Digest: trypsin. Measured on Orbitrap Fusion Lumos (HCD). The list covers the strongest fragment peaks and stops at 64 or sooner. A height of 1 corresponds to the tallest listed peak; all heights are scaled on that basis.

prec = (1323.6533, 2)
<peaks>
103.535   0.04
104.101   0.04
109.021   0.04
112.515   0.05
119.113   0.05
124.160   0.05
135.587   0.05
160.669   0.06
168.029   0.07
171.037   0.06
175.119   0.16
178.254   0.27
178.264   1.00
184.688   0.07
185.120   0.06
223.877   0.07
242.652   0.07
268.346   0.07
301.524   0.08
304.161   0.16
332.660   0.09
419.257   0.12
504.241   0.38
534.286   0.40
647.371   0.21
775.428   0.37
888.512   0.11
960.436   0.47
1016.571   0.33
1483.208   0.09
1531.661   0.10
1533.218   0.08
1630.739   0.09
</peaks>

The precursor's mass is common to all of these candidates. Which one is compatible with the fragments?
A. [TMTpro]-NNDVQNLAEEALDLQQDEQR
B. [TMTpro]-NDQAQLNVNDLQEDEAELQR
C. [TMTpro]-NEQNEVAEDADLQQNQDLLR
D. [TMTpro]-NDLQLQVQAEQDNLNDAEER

D = [TMTpro]-NDLQLQVQAEQDNLNDAEER.

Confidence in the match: firm, 99%
Ions assigned:
y1: 175.119
y2: 304.161
b1: 419.257
y4: 504.241
b2: 534.286
b3: 647.371
b4: 775.428
b5: 888.512
y8: 960.436
b6: 1016.571
y13: 1531.661
y14: 1630.739